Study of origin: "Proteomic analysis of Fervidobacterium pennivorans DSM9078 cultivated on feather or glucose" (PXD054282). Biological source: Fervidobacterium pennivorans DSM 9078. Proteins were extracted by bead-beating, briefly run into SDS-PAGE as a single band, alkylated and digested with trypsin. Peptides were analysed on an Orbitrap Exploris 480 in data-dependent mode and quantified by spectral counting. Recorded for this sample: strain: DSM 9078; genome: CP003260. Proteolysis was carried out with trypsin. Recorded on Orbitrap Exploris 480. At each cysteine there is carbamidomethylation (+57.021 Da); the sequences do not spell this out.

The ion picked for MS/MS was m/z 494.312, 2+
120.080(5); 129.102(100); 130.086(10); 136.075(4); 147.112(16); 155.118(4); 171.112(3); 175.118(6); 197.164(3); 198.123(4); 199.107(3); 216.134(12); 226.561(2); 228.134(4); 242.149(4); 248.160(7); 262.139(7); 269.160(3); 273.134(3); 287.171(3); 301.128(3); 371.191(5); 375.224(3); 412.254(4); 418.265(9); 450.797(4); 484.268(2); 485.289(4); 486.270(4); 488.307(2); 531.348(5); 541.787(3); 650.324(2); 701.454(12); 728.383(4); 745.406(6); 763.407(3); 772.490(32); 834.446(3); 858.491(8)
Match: SKAGLIGLTK (confidence 99%)
PTMs: none | Formula: C44H82N12O13 | Calculated monoisotopic mass: 986.6124 Da | Cleavages seen: 7 of 9 | Source protein: Ketoreductase domain-containing protein (Ferpe_0886, H9UBV5) | Location: 150-159 | Protein's organism: Fervidobacterium pennivorans | Specificity: one end was not made by the enzyme | Order taken from the database: G4-L5, G7-L8
Peaks accounted for: 129.10 y(1)-H2O; 130.09 y(1)-NH3; 147.11 y(1); 198.12 b(2)-H2O; 199.11 b(2)-NH3; 216.13 b(2); 242.15 int AGL; 248.16 y(2); 269.16 b(3)-H2O; 287.17 b(3); 412.25 b(9)-H2O²⁺; 418.27 y(4); 450.80 y(9)²⁺; 531.35 y(5); 701.45 y(7); 772.49 y(8)